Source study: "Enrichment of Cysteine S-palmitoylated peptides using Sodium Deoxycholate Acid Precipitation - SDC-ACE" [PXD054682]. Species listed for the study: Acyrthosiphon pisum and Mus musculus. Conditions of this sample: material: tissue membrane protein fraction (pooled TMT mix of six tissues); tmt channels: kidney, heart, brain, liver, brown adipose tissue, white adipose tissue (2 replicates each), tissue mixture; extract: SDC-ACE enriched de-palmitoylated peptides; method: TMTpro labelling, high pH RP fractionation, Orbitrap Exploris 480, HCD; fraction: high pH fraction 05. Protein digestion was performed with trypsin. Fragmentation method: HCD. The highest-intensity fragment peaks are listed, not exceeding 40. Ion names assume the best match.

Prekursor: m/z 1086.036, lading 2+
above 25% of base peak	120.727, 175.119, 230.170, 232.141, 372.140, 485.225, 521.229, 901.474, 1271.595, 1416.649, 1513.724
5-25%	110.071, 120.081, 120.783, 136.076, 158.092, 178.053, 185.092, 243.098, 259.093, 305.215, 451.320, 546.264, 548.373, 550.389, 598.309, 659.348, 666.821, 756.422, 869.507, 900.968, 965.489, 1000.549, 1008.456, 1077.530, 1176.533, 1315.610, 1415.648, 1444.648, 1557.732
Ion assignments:
y1-17	158.092
y1	175.119
y2	232.141
b2	243.098
b3	372.140
b4	485.225
b5	598.309
precursor-17^2	1077.530
b10	1271.595
b12	1513.724
Proposed sequence: [+42.0106]-AEELLLERC[+57.0215]DLEIQANGR
Probability: 90%
Alternatives: none close
Modified residues: acetylation on the N-terminus and carbamidomethylation on C9 | Elemental formula: C90H151N27O33S | Intensity explained: 38% | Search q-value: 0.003 | Source protein: Protein-glutamine gamma-glutamyltransferase 2 (Tgm2, P21981) | Position in protein: 2-19 | Order not shown by the fragments: A1-E2, L6-D10, L11-E12, I13-N16